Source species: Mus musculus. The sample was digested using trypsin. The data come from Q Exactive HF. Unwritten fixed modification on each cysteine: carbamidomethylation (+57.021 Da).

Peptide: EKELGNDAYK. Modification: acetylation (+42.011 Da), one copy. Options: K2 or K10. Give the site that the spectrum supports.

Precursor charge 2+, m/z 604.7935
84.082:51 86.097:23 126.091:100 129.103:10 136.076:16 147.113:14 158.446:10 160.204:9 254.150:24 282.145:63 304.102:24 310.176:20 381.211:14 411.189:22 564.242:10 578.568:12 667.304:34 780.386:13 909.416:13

The modification is located at K2, i.e. EK[Acetyl]ELGNDAYK. It is K2, and not K10, that fits y2 at 310.176, y3 at 381.211 and y6 at 667.304.

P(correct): 95%
What each peak is: Imm-K-NH3 (84.082); Imm-L/I (86.097); Imm-K(ac)-NH3 (126.091); y1-H2O (129.103); Imm-Y (136.076); y1 (147.113); b2-H2O (282.145); y2 (310.176); y3 (381.211); b3-H2O (411.189); y6 (667.304); y7 (780.386); y8 (909.416)